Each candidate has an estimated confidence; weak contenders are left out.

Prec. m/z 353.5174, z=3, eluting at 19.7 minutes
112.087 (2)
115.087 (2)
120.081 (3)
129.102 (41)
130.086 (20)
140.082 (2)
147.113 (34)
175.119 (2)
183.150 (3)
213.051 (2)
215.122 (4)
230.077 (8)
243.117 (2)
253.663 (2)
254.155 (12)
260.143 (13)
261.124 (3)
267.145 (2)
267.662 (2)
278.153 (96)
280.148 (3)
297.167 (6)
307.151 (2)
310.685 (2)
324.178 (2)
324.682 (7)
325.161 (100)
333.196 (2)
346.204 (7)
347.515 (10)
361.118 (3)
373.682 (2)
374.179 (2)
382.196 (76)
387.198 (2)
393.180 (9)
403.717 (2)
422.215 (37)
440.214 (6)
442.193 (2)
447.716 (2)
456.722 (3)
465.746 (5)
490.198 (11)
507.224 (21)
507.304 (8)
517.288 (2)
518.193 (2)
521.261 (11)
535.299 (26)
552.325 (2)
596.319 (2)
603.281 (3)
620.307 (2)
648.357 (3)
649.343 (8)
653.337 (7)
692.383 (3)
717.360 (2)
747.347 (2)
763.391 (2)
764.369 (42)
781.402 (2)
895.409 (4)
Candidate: QGRPLNDMK, probability 99%
Mods: none
Elemental formula: C43H75N15O14S
Monoisotopic mass: 1057.5339 Da
Intensity explained: 85%
Observed mass: 1057.530 Da
Peak annotations: imm(R-NH3) = 112.09, y1-H2O = 129.10, y1-NH3 = 130.09, y1 = 147.11, internal ND = 230.08, y2-H2O = 260.14, y2-NH3 = 261.12, b5-H2O^2 = 267.66, y2 = 278.15, b3-H2O = 324.18, b6-H2O^2 = 324.68, b3-NH3 = 325.16, precursor-H2O^3 = 347.52, internal NDM = 361.12, b7-H2O^2 = 382.20, y3 = 393.18, b4-NH3 = 422.22, internal PLND = 440.21, b8-H2O^2 = 447.72, b8^2 = 456.72, y8^2 = 465.75, y4-NH3 = 490.20, y4 = 507.22, b5-NH3 = 535.30, b5 = 552.33, y5-NH3 = 603.28, y5 = 620.31, b6-H2O = 648.36, b6-NH3 = 649.34, y6 = 717.36, b7-H2O = 763.39, b7-NH3 = 764.37, b7 = 781.40, b8-NH3 = 895.41

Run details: The material is from Homo sapiens. Proteolysis was carried out with trypsin. Spectra were acquired by HCD fragmentation.